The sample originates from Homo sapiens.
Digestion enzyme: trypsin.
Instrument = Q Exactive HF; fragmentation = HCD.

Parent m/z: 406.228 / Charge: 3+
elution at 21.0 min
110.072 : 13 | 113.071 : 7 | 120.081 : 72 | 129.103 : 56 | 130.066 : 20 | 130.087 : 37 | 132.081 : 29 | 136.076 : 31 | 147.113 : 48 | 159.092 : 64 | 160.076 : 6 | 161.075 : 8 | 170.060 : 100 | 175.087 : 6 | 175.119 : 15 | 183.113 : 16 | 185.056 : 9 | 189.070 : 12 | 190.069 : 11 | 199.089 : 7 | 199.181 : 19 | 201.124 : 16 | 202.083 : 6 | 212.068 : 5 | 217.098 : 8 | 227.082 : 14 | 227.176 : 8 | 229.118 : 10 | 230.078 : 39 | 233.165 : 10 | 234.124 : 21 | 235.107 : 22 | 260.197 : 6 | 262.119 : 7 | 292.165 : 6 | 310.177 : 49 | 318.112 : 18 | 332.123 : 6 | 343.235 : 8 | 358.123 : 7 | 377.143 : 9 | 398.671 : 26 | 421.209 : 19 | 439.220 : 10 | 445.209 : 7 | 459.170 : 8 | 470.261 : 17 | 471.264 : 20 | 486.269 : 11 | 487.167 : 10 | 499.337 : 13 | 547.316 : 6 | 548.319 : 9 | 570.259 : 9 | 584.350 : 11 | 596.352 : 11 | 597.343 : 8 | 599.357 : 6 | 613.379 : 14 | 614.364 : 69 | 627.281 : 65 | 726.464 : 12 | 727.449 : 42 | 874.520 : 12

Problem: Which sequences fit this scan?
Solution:
  LDNFIN(+0.98)RPVK (prob. 0.95)

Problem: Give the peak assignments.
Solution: y1 (147.113); y3 (343.235); y4 (499.337); y5 (614.364); y6 (727.449); y7 (874.520); b2 (229.118); y1-H2O (129.103); y1-NH3 (130.087); y5-NH3 (597.343); y8-NH3²⁺ (486.269); a2 (201.124); imm. F (120.081)

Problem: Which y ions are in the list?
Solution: y1, y3, y4, y5, y6 and y7.